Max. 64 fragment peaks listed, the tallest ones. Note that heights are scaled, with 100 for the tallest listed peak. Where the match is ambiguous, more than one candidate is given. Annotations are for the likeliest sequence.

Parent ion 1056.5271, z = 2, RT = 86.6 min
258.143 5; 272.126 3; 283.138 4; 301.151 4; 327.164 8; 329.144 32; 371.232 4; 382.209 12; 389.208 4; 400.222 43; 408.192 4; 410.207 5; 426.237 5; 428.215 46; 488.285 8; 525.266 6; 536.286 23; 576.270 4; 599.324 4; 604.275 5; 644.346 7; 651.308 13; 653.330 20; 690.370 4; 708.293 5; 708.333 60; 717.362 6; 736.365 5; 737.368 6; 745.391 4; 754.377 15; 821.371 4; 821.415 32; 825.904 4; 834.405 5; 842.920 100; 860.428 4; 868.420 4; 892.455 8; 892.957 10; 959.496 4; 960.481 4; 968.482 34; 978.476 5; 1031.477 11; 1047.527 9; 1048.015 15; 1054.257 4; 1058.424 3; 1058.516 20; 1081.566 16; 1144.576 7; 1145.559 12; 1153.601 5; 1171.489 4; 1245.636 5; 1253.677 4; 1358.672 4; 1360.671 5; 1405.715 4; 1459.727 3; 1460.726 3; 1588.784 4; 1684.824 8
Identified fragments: 389.208 [y3] | 536.286 [y4] | 651.308 [y5] | 708.333 [y6] | 821.415 [y7] | 968.482 [y8] | 1081.566 [y9] | 1358.672 [y11] | 1459.727 [y12] | 1684.824 [y14] | 842.920 [y14^2] | 892.455 [y15^2] | 978.476 [y17^2] | 329.144 [b4] | 428.215 [b5] | 525.266 [b6] | 653.330 [b7] | 754.377 [b8] | 868.420 [b9] | 1031.477 [b10] | 1144.576 [b11] | 834.405 [y14-NH3^2] | 410.207 [b5-H2O] | 736.365 [b8-H2O] | 301.151 [a4] | 400.222 [a5] | 1047.527 [precursor-H2O^2] | 1048.015 [precursor-NH3^2] | 272.126 [int(GDV)] | 327.164 [int(PQT)] | 426.237 [int(VPQT)] | 604.275 [int(PQTNY)] | 717.362 [int(PQTNYL)] | 892.957 [y15^2 M+1] | 1460.726 [y12 M+1]
Sequence: VGGDVPQTNYLFLGDFVDR (prob. 0.99)
Mods: none | Molecular formula: C96H142N24O30 | Mass error: +3.4 ppm | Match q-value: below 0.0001 | Precursor neutral mass: 2111.040 Da

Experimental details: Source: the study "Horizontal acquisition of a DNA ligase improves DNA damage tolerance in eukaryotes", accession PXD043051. In terms of species, the sample is from Adineta vaga. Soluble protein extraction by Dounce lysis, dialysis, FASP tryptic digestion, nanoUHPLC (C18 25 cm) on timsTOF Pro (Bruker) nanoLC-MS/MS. Sample details: material: whole animal soluble protein extract. Digested with trypsin. The instrument was timsTOF Pro.